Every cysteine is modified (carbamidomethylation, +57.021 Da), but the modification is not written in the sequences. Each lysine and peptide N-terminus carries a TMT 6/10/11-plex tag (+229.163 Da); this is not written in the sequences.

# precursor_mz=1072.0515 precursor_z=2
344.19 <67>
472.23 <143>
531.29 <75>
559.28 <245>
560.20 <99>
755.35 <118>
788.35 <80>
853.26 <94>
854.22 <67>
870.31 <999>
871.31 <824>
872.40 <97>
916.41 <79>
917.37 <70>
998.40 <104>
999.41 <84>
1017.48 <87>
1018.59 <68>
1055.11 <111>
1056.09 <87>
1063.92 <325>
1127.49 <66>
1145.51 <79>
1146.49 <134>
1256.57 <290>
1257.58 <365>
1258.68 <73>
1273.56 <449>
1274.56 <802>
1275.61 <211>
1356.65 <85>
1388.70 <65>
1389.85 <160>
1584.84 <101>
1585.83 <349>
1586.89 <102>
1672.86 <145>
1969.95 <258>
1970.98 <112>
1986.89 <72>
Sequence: NQSPVDQGATGASQGLLDR
Certainty: 99%
Alternatives: none
Modifications: only the fixed ones
Precursor mass error: +0.8 ppm
Share of listed intensity explained: 46%
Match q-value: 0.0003
Organism: Homo sapiens
Order not shown by the fragments: P4-V5, G8-A9, G11-A12, S13-R19
Annotation: 788.35 -> y7; 916.41 -> y9; 1017.48 -> y10; 1145.51 -> y12; 1273.56 -> y13; 1388.70 -> y14; 1584.84 -> y16; 344.19 -> b1; 472.23 -> b2; 559.28 -> b3; 755.35 -> b5; 870.31 -> b6; 998.40 -> b7; 1127.49 -> y12-H2O; 853.26 -> b6-NH3; 531.29 -> a3; 1256.57 -> y13-NH3 or a11; 1063.92 -> precursor-NH3^2; 560.20 -> b3+i; 1018.59 -> y10+i

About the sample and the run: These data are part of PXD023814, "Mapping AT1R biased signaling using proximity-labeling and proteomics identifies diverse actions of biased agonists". The sample under study is from Homo sapiens. Sample details: material: cells (streptavidin-enriched proximity-labeled proteins); genotype: doxycycline-inducible AT1R-APEX overexpression; extract: biotin-streptavidin enrichment; method: TMT multiplexed labeling, Orbitrap. Protease: trypsin. Peptides were fragmented with CID. Low-resolution MS/MS; allow 0.5 m/z on fragment masses.